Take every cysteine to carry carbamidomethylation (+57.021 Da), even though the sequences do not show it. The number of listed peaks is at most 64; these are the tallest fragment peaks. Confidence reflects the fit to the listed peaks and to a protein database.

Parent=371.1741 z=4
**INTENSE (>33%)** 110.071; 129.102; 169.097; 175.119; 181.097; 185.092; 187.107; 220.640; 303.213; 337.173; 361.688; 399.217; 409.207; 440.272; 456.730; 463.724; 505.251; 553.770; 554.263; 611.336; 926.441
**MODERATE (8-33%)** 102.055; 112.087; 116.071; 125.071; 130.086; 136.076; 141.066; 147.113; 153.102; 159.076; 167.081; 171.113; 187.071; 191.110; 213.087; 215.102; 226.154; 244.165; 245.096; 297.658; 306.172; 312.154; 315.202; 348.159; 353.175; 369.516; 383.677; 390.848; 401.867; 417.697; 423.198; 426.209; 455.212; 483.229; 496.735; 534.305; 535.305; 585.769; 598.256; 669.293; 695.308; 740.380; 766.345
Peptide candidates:
#1 VDPPM(+15.99)GEEGNHKR (confidence 0.99)
Modifications: oxidation on M5; Precursor mass error: -3.8 ppm; Explained intensity: 43%; Cleavages seen: 9 of 12
Annotated peaks:
| m/z | ion |
|---|---|
| 102.055 | Imm-E |
| 110.071 | Imm-H |
| 112.087 | Imm-R-NH3 |
| 175.119 | y1 |
| 187.107 | a2 |
| 215.102 | b2 |
| 220.640 | y3++ |
| 297.658 | y5-NH3++ |
| 303.213 | y2 |
| 306.172 | y5++ |
| 312.154 | b3 |
| 361.688 | y6-H2O++ |
| 390.848 | y10+++ |
| 409.207 | b4 |
| 423.198 | y11+++ |
| 426.209 | y7-H2O++ |
| 440.272 | y3 |
| 455.212 | y8-NH3++ |
| 463.724 | y8++ |
| 553.770 | y10-CH4SO++ |
| 585.769 | y10++ |
| 611.336 | y5 |
| 740.380 | y6 |
| 926.441 | y8 |

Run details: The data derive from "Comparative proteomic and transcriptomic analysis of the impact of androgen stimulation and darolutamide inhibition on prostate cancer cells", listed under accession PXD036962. Sample organism: Homo sapiens. Sample conditions: strain: VCaP; material: prostate cancer cell line. Digestion of the proteins employed trypsin. The instrument in this experiment was Q Exactive Plus; ions were fragmented by HCD.